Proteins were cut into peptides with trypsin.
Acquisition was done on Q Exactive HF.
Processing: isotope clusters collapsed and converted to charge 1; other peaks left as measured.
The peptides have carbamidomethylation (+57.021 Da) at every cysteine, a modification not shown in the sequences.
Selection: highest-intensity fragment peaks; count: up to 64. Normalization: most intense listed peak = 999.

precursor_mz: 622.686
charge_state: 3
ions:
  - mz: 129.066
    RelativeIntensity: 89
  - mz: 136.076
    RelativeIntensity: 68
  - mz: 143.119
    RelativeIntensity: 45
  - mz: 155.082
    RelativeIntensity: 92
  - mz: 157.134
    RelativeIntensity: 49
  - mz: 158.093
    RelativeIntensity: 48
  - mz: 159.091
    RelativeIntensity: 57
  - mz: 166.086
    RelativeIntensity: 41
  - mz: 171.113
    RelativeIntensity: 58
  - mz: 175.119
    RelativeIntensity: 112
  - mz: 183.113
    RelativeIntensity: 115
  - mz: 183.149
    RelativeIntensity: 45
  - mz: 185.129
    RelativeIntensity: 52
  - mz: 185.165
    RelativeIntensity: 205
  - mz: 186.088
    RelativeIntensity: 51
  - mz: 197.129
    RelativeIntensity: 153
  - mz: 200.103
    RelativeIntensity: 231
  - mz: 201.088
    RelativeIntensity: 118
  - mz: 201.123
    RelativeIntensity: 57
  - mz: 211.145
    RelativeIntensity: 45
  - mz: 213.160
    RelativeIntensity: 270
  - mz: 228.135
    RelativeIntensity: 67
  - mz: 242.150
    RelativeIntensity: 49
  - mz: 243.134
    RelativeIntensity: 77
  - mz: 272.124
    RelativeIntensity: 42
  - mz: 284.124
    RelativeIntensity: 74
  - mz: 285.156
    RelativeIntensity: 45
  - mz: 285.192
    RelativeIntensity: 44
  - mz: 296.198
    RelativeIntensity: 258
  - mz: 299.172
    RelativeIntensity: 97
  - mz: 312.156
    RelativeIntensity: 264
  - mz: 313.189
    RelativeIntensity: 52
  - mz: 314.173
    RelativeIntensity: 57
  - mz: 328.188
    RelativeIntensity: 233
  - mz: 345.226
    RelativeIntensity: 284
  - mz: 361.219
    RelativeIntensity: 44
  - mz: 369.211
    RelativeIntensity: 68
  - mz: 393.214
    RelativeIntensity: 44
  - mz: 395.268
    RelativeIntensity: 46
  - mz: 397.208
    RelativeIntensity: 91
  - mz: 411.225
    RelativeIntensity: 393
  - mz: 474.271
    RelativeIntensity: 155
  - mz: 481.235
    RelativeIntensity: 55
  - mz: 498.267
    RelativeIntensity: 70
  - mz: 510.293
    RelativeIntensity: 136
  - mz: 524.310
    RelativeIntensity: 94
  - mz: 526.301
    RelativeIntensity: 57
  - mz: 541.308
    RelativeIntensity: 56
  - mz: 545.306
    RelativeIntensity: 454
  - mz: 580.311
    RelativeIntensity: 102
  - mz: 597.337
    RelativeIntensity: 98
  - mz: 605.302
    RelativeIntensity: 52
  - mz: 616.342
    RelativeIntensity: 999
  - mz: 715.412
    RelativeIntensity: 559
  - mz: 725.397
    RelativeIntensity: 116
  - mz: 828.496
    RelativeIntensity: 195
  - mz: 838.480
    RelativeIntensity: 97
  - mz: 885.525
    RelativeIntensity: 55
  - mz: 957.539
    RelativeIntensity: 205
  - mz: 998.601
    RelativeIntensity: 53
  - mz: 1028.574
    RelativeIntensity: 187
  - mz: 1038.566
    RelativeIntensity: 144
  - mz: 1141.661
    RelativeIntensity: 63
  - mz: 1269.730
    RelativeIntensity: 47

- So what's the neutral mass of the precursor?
  1865.036 Da; that is (m/z − 1.00728) times 3.

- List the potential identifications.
  GAALNAVQIAELVAAELRG
Confidence: 99%
Close rivals: none

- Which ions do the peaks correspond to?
  b(2) 129.066 | int. AV-CO 143.119 | int. AL-CO 157.134 | int. NA-CO 158.093 | int. AV 171.113 | int. AL 185.129 | int. LV-CO 185.165 | int. NA 186.088 | b(3) 200.103 | int. AE 201.088 | int. LV 213.160 | int. LN 228.135 | int. QI 242.150 | int. EL 243.134 | int. AAE 272.124 | int. NAV 285.156 | a(4) 285.192 | int. ALN 299.172 | b(4) 313.189 | int. IAE 314.173 | y(3) 345.226 | y(4) 474.271 | b(6) 498.267 | y(5) 545.306 | b(7)-NH3 580.311 | b(7) 597.337 | y(6) 616.342 | y(7) 715.412 | b(8) 725.397 | y(8) 828.496 | b(9) 838.480 | y(9) 957.539 | y(10) 1028.574 | b(11) 1038.566 | y(11) 1141.661 | y(12) 1269.730

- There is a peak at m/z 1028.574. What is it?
  Peak m/z 1028.574 -> y(10): the last 10 residues (AELVAAELRG), charge 1+.

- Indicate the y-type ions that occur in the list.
  y3, y4, y5, y6, y7, y8, y9, y10, y11 and y12.

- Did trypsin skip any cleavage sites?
  No cut occurred after R18, so the count is 1.

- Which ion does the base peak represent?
  m/z 616.342 corresponds to y(6), i.e. the last 6 residues (AAELRG), charge 1+.